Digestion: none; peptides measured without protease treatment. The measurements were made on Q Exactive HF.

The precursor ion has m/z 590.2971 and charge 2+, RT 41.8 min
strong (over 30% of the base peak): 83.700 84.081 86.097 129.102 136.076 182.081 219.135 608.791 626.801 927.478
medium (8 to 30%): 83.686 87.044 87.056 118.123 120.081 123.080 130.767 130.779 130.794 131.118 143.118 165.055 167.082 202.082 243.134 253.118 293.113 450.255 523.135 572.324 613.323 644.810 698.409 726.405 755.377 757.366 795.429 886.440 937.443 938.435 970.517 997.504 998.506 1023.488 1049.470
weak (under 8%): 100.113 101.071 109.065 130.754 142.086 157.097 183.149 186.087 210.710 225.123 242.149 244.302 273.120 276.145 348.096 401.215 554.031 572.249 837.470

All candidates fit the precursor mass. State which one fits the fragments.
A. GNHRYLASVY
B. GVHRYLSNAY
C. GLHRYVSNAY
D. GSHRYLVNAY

Pick B, GVHRYLSNAY.

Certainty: confident, 99%
Fragment matches: {"86.10": "imm. L/I", "87.06": "imm. N", "129.10": "a2", "136.08": "imm. Y", "157.10": "b2", "182.08": "y1", "186.09": "int NA", "202.08": "int SN", "253.12": "y2", "273.12": "int SNA", "276.15": "b3-H2O", "450.26": "b4", "613.32": "b5", "698.41": "a6", "726.41": "b6", "795.43": "b7-H2O", "886.44": "y7", "927.48": "b8", "970.52": "a9", "998.51": "b9", "1023.49": "y8"}